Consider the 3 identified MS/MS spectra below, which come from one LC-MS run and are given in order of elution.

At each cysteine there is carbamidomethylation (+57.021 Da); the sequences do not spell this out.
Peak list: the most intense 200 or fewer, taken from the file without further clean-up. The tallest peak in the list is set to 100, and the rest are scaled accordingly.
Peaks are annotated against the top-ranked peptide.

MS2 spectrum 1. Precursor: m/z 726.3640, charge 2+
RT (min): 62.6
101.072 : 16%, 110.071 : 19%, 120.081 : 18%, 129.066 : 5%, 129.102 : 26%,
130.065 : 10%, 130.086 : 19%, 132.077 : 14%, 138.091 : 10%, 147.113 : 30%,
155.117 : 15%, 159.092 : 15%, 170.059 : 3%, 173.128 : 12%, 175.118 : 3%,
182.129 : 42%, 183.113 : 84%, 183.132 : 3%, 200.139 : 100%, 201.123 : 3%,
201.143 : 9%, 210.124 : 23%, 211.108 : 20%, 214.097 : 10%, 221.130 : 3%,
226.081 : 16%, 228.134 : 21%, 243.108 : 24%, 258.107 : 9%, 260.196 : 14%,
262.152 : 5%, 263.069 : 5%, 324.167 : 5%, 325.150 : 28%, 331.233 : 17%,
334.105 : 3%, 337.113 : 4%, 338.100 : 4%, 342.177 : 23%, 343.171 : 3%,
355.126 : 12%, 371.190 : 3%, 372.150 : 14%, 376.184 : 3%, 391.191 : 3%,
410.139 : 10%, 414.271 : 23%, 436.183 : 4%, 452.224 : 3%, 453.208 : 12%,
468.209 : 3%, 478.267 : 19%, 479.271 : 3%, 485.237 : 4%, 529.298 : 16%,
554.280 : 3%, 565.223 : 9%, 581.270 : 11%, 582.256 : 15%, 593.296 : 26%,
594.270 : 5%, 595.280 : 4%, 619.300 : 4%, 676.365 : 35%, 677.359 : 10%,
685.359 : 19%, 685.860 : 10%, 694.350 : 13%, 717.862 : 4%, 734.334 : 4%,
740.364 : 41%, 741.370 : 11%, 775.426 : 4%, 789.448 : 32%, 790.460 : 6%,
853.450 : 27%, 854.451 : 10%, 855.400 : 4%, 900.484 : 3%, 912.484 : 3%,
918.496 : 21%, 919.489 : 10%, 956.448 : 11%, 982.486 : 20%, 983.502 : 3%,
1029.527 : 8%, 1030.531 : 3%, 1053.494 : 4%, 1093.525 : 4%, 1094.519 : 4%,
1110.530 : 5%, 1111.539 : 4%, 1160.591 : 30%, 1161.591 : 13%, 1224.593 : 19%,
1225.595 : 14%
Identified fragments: 147.113 is y1; 260.196 is y2; 331.233 is y3; 478.267 is y4; 593.296 is y5; 740.364 is y6; 853.450 is y7; 982.486 is y8; 1224.593 is y10; 228.134 is b2; 342.177 is b3; 129.102 is y1-H2O; 130.086 is y1-NH3; 414.271 is y4-CH4SO; 529.298 is y5-CH4SO; 676.365 is y6-CH4SO; 789.448 is y7-CH4SO; 918.496 is y8-CH4SO; 1093.525 is y9-NH3; 1160.591 is y10-CH4SO; 210.124 is b2-H2O; 211.108 is b2-NH3; 324.167 is b3-H2O; 325.150 is b3-NH3; 452.224 is b4-H2O; 453.208 is b4-NH3; 581.270 is b5-H2O; 582.256 is b5-NH3; 694.350 is b6-H2O; 956.448 is b8-H2O; 101.072 is a1; 200.139 is a2; 243.108 is internal-NQ; 258.107 is internal-QE; 263.069 is internal-DM[Oxidation]; 334.105 is internal-DM[Oxidation]A; 371.190 is internal-QEL; 372.150 is internal-NQE; 376.184 is internal-LFD; 410.139 is internal-FDM[Oxidation]; 485.237 is internal-NQEL; 120.081 is imm(F); 201.143 is a2 isotope; 479.271 is y4 isotope; 741.370 is y6 isotope; 854.451 is y7 isotope; 1094.519 is y9-NH3 isotope; 1161.591 is y10-CH4SO isotope; 1225.595 is y10 isotope
Putative peptide: QVNQELFDM[Oxidation]ALK
Chance of being right: 99%
Also possible: none
Backbone bonds with an ion: 10 of 11
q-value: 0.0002

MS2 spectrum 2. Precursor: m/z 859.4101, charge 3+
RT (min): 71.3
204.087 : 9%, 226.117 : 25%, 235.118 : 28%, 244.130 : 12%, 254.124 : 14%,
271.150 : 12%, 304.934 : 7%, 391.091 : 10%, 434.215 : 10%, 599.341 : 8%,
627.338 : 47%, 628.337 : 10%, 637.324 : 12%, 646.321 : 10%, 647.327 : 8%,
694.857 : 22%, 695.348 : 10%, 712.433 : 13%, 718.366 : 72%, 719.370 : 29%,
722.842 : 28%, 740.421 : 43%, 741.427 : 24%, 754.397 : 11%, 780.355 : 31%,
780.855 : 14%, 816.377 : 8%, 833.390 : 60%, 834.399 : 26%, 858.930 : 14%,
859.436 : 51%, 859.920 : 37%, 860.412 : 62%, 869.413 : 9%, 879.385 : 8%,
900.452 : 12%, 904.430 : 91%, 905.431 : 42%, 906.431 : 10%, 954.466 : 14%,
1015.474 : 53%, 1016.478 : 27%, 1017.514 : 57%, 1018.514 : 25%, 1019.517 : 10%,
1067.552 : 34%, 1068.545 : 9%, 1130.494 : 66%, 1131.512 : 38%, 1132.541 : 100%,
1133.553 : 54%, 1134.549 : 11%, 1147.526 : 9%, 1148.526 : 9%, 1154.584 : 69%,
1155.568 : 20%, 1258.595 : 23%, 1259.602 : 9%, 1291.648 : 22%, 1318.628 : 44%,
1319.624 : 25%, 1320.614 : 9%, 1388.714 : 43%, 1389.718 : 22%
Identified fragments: 434.215 is y3; 718.366 is y6; 833.390 is y7; 904.430 is y8; 1017.514 is y9; 1132.541 is y10; 1318.628 is y11; 271.150 is b2; 627.338 is b5; 740.421 is b6; 900.452 is b7; 1015.474 is b8; 1130.494 is b9; 1258.595 is b10; 722.842 is b11++; 780.355 is b12++; 816.377 is y7-NH3; 254.124 is b2-NH3; 599.341 is a5; 244.130 is internal-DK; 391.091 is internal-CDD; 628.337 is b5 isotope; 719.370 is y6 isotope; 741.427 is b6 isotope; 780.855 is b12++ isotope; 834.399 is y7 isotope; 905.431 is y8 isotope; 906.431 is y8 2nd isotope; 1016.478 is b8 isotope; 1018.514 is y9 isotope; 1019.517 is y9 2nd isotope; 1133.553 is y10 isotope; 1134.549 is y10 2nd isotope; 1259.602 is b10 isotope; 1319.624 is y11 isotope
Putative peptide: NRWGIICDDKWDIADANVVCR
Chance of being right: 99%
Also possible: none
Backbone bonds with an ion: 13 of 20
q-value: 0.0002
From protein: SRCR domain-containing protein (DPMN_026700, A0A9D4LT44)
Location: 65-85

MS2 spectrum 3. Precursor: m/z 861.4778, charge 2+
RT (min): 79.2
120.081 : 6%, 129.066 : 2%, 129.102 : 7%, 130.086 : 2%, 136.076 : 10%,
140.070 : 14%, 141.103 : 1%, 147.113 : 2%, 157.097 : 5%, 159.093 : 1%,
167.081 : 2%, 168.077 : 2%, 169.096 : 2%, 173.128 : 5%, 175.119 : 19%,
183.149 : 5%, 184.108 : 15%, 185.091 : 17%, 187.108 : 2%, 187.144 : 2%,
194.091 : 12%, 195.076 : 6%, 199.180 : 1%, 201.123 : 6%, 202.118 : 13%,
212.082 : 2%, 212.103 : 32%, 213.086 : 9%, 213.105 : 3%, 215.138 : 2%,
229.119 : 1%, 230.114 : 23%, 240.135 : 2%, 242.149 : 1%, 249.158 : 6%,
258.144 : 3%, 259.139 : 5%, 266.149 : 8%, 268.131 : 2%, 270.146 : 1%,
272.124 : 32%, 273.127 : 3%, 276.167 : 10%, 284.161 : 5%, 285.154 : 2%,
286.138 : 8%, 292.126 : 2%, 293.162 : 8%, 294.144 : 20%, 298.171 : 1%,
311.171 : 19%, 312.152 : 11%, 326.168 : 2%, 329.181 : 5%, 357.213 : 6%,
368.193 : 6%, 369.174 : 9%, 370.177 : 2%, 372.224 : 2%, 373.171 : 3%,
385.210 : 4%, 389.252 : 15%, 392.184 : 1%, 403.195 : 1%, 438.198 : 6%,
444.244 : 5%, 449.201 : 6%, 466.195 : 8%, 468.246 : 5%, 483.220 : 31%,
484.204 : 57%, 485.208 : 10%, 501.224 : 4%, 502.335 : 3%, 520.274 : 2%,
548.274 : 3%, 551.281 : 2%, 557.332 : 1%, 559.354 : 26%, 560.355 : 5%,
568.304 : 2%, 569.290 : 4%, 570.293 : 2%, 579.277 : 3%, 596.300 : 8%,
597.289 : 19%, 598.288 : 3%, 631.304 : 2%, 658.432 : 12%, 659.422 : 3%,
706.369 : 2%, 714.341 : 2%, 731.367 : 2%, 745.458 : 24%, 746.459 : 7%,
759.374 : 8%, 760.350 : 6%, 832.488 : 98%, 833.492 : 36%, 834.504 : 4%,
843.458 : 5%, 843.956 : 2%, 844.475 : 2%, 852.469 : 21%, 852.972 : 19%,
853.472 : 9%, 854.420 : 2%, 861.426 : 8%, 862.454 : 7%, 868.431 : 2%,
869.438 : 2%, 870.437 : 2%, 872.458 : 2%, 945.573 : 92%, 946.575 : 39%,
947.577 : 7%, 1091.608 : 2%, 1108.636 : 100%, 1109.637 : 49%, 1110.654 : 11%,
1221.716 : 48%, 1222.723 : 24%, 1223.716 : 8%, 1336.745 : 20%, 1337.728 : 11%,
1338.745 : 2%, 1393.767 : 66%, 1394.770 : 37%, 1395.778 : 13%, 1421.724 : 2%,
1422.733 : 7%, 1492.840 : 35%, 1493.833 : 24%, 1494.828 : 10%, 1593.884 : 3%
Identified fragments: 175.119 is y1; 276.167 is y2; 389.252 is y3; 502.335 is y4; 559.354 is y5; 745.458 is y7; 832.488 is y8; 945.573 is y9; 1108.636 is y10; 1221.716 is y11; 1336.745 is y12; 1393.767 is y13; 1492.840 is y14; 1593.884 is y15; 230.114 is b2; 329.181 is b3; 259.139 is y2-NH3; 372.224 is y3-NH3; 1091.608 is y10-NH3; 212.103 is b2-H2O; 213.086 is b2-NH3; 311.171 is b3-H2O; 312.152 is b3-NH3; 368.193 is b4-H2O; 369.174 is b4-NH3; 483.220 is b5-H2O; 484.204 is b5-NH3; 596.300 is b6-H2O; 597.289 is b6-NH3; 759.374 is b7-H2O; 760.350 is b7-NH3; 872.458 is b8-H2O; 202.118 is a2; 852.469 is precursor-H2O++; 129.102 is internal-VG-CO; 157.097 is internal-VG; 169.096 is internal-SV-H2O; 173.128 is internal-TV-CO; 187.108 is internal-SV; 187.144 is internal-IT-CO; 201.123 is internal-TV; 215.138 is internal-IT; 229.119 is internal-DL; 240.135 is internal-TVG-H2O; 258.144 is internal-TVG; 272.124 is internal-VGD; 286.138 is internal-GDL; 357.213 is internal-SVGI; 373.171 is internal-TVGD; 385.210 is internal-VGDL; 392.184 is internal-DLY; 449.201 is internal-GDLY; 136.076 is imm(Y); 213.105 is b2-H2O isotope; 273.127 is internal-VGD isotope; 370.177 is b4-NH3 isotope; 485.208 is b5-NH3 isotope; 560.355 is y5 isotope; 598.288 is b6-NH3 isotope; 746.459 is y7 isotope; 833.492 is y8 isotope; 852.972 is precursor-H2O++ isotope; 853.472 is precursor-H2O++ 2nd isotope; 946.575 is y9 isotope; 947.577 is y9 2nd isotope; 1109.637 is y10 isotope; 1222.723 is y11 isotope; 1223.716 is y11 2nd isotope; 1394.770 is y13 isotope; 1395.778 is y13 2nd isotope; 1493.833 is y14 isotope; 1494.828 is y14 2nd isotope
Putative peptide: QTVGDLYISSVGIITR
Chance of being right: 99%
Also possible: none
Backbone bonds with an ion: 14 of 15
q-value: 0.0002
From protein: Choice-of-anchor I domain-containing protein (DPMN_115196, A0A9D4KM07)
Location: 527-542

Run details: The sample was obtained from Dreissena polymorpha. Digestion protease: trypsin. Instrument used: Q Exactive HF.